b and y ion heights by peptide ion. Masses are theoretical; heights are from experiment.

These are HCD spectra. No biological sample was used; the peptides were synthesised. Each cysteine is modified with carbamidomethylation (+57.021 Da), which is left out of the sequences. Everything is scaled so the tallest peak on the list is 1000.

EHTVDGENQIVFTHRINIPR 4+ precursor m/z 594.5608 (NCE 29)
175.119(83) = y1+
267.109(86) = b2+
272.172(100) = y2+
368.156(36) = b3+
384.662(13) = b7++
384.746(15) = y6++
385.224(21) = y9+++
418.247(37) = y10+++
441.683(61) = b8++
453.275(41) = y7++
455.942(15) = y11+++
467.225(26) = b4+
499.299(11) = y4+
503.799(94) = y8++
505.712(52) = b9++
536.642(15) = y13+++
577.333(483) = y9++
582.252(26) = b5+
612.383(10) = y5+
626.867(1000) = y10++
637.006(15) = y16+++
639.273(42) = b6+
683.409(383) = y11++
747.439(81) = y12++
768.316(77) = b7+
804.460(39) = y13++
882.359(30) = b8+
897.492(148) = y15++
955.006(31) = y16++
1010.417(68) = b9+

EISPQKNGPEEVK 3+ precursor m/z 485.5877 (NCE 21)
147.113(92) = y1+
243.134(146) = b2+
246.181(71) = y2+
301.163(49) = y5++
329.674(78) = y6++
330.166(56) = b3+
450.743(161) = y8++
514.772(47) = y9++
555.277(225) = b5+
563.299(898) = y10++
601.319(128) = y5+
606.815(1000) = y11++
658.341(107) = y6+
772.384(47) = y7+

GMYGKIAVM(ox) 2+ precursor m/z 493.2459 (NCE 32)
166.053(1000) = y1+
189.069(186) = b2+
265.122(236) = y2+
336.159(95) = y3+
399.215(82) = y7++
449.243(93) = y4+
577.338(115) = y5+
634.359(635) = y6+
650.333(198) = b6+
721.370(99) = b7+
797.423(500) = y7+
820.439(78) = b8+

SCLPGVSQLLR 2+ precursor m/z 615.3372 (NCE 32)
175.119(47) = y1+
248.070(341) = b2+
288.203(11) = y2+
361.154(44) = b3+
435.264(240) = y8++
491.806(30) = y9++
529.346(9) = y4+
616.378(100) = y5+
715.446(30) = y6+
772.468(96) = y7+
869.520(1000) = y8+
982.604(101) = y9+

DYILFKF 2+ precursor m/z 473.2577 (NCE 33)
166.086(157) = y1+
277.670(5) = y4++
279.098(925) = b2+
294.181(1000) = y2+
334.213(22) = y5++
392.182(218) = b3+
441.250(413) = y3+
505.266(26) = b4+
554.334(341) = y4+
667.418(251) = y5+
830.481(4) = y6+

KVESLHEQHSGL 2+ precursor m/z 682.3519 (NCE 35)
132.102(183) = y1+
189.123(169) = y2+
228.171(340) = b2+
276.155(183) = y3+
357.213(351) = b3+
404.191(112) = y7++
412.219(65) = b7++
413.214(824) = y4+
444.245(165) = b4+
476.248(135) = b8++
504.249(194) = y9++
541.273(321) = y5+
544.778(888) = b9++
557.329(294) = b5+
568.770(328) = y10++
588.294(782) = b10++
616.805(458) = b11++
618.304(374) = y11++
670.315(474) = y6+
694.388(362) = b6+
807.374(1000) = y7+
823.431(496) = b7+
920.458(243) = y8+
951.489(655) = b8+
1007.490(533) = y9+
1088.548(194) = b9+
1136.533(845) = y10+
1235.601(313) = y11+

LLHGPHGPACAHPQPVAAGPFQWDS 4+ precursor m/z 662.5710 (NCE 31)
106.050(9) = y1+
221.077(73) = y2+
227.175(9) = b2+
356.698(12) = b7++
364.234(54) = b3+
407.156(91) = y3+
421.256(17) = b4+
491.910(104) = b14+++
524.261(60) = b15+++
535.215(14) = y4+
557.284(203) = b16+++
580.963(354) = b17+++
604.642(160) = b18+++
623.649(167) = b19+++
624.806(74) = b12++
655.367(42) = b6+
673.333(12) = b13++
712.389(14) = b7+
737.362(281) = b14++
785.888(14) = b15++
835.423(223) = b16++
870.941(438) = b17++
880.479(12) = b9+
906.460(162) = b18++
934.970(1000) = b19++
1057.031(57) = b21++
1111.547(23) = b11+
1121.060(25) = b22++
1248.605(63) = b12+
1473.717(10) = b14+